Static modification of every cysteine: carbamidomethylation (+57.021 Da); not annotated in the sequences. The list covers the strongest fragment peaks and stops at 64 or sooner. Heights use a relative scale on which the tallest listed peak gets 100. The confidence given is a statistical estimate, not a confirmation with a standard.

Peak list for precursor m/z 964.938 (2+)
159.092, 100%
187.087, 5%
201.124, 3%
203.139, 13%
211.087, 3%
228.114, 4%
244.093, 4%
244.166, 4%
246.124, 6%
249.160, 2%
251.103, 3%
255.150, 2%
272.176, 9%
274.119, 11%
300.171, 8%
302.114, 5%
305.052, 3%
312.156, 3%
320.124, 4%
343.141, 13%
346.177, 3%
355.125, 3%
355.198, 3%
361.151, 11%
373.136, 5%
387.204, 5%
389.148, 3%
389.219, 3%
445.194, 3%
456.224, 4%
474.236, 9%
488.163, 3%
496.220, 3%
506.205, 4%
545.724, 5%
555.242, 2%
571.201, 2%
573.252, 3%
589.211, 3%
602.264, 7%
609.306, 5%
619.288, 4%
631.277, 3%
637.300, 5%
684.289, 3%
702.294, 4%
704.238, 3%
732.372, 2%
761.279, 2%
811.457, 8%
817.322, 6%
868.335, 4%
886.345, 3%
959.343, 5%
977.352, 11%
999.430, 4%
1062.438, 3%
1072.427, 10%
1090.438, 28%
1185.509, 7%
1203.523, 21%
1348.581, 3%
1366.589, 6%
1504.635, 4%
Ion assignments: y2 203.139 | y3 389.219 | b2 201.124 | b4 445.194 | b5 573.252 | b6 702.294 | b7 817.322 | b8 977.352 | b9 1090.438 | b10 1203.523 | b11 1366.589 | b3-H2O 312.156 | b5-H2O 555.242 | b6-H2O 684.289 | b8-H2O 959.343 | b9-H2O 1072.427 | b10-H2O 1185.509 | b11-H2O 1348.581 | a9 1062.438 | DQ internal 244.093 | SW-CO internal 246.124 | YS internal 251.103 | WL-CO internal 272.176 | SW internal 274.119 | WL internal 300.171 | SSW-H2O internal 343.141 | EDQ-H2O internal 355.125 | SSW internal 361.151 | EDQ internal 373.136 | CIL internal 387.204 | DCI internal 389.148 | SSWL internal 474.236 | DQED internal 488.163 | Imm-W 159.092
Call: LSEDQEDCILYSSWLA [firm]
Theoretical neutral mass: 1927.8510 Da
Cleavages seen: 11 of 15
Protein: Murinoglobulin-1 (Mug1, P28665)
Protein positions: 627-642
Taxon: Mus musculus
Termini: one end was not made by the enzyme
Stretches of unproven order: L1-S2, E3-D4, L15-A16

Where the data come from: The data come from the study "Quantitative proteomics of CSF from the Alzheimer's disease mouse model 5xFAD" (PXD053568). Derived from Mus musculus. Sample details: material: cerebrospinal fluid. The digesting enzyme was trypsin. These are HCD spectra acquired on Q Exactive HF.